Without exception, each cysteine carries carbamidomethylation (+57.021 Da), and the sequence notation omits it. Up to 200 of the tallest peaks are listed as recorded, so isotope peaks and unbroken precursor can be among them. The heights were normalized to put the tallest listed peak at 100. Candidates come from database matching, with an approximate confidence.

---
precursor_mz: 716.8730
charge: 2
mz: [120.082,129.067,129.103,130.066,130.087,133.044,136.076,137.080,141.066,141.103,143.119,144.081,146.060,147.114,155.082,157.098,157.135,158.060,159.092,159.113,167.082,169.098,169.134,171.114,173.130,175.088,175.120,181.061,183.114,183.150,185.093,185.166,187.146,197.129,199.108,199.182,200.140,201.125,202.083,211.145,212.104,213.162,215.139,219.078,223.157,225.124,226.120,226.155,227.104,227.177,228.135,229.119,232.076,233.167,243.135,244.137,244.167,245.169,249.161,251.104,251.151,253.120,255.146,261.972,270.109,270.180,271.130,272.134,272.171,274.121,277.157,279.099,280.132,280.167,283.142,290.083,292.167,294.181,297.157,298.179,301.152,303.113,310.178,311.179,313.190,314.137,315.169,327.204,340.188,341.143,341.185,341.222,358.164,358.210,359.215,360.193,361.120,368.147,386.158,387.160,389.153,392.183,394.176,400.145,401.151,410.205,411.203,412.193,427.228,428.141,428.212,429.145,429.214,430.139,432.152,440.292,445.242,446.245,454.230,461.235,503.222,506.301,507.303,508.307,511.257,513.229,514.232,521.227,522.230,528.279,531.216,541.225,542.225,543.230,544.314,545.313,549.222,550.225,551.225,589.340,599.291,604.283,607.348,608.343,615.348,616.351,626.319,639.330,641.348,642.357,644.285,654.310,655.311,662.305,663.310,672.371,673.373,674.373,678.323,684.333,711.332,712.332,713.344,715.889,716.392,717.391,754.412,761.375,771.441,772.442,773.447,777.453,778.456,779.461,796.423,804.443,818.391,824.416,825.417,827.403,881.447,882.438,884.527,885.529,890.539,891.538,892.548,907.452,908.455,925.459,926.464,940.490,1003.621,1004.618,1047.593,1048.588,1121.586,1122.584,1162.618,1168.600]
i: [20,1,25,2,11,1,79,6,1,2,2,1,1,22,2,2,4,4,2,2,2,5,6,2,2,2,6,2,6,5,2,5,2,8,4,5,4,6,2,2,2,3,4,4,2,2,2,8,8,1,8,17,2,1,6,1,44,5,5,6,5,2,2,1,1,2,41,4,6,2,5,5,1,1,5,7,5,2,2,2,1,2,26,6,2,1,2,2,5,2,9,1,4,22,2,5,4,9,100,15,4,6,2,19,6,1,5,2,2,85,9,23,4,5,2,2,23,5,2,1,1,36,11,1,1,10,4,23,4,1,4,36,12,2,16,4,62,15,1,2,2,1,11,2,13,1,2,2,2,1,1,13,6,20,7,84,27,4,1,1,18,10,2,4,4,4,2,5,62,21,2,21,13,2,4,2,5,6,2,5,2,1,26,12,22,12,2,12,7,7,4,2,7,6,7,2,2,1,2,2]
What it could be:
1) [Formyl]-ELDYLVGAVSNPK, fairly high
Modifications: formylation on the N-terminus; Elemental formula: C64H101N15O22; Error: +4.8 ppm; Explained intensity: 57%; Bonds covered: 11 of 12; Order taken from the database: E1-L2
Explained peaks:
- 147.114: y1
- 244.167: y2
- 358.210: y3
- 445.242: y4
- 544.314: y5
- 615.348: y6
- 672.371: y7
- 771.441: y8
- 884.527: y9
- 1047.593: y10
- 1162.618: y11
- 271.130: b2
- 386.158: b3
- 549.222: b4
- 662.305: b5
- 761.375: b6
- 818.391: b7
- 129.103: y1-H2O
- 130.087: y1-NH3
- 226.155: y2-H2O
- 341.185: y3-NH3
- 427.228: y4-H2O
- 428.212: y4-NH3
- 754.412: y8-NH3
- 253.120: b2-H2O
- 368.147: b3-H2O
- 531.216: b4-H2O
- 243.135: a2
- 358.164: a3
- 521.227: a4
- 129.067: internal-GA
- 143.119: internal-AV-CO
- 157.098: internal-VG
- 171.114: internal-AV
- 185.166: internal-LV-CO
- 201.125: internal-LD-CO
- 202.083: internal-SN
- 212.104: internal-NP
- 213.162: internal-LV
- 228.135: internal-VGA
- 229.119: internal-LD
- 249.161: internal-YL-CO
- 251.104: internal-DY-CO
- 277.157: internal-YL
- 279.099: internal-DY
- 283.142: internal-VSN-H2O
- 301.152: internal-VSN
- 315.169: internal-GAVS
- 327.204: internal-VGAV
- 341.222: internal-LVGA
- 392.183: internal-LDY
- 136.076: Y immonium
- 137.080: Y immonium M+1
- 244.137: a2 M+1
- 245.169: y2 M+1
- 272.134: b2 M+1
- 359.215: y3 M+1
- 387.160: b3 M+1
- 429.214: y4-NH3 M+1
- 446.245: y4 M+1
- 522.230: a4 M+1
- 545.313: y5 M+1
- 550.225: b4 M+1
- 551.225: b4 M+2
- 616.351: y6 M+1
- 663.310: b5 M+1
- 673.373: y7 M+1
- 674.373: y7 M+2
- 772.442: y8 M+1
- 773.447: y8 M+2
- 885.529: y9 M+1
- 1048.588: y10 M+1

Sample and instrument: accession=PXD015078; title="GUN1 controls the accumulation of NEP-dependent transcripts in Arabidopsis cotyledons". The sample analysed here came from Arabidopsis thaliana. Sample details: strain: Col-0; genotype: wild type; material: seedlings (cotyledons); treatment: none (no lincomycin); time: 6 days after sowing; extract: soluble protein fraction. Digestion: trypsin. Mass spectrometer: Q Exactive.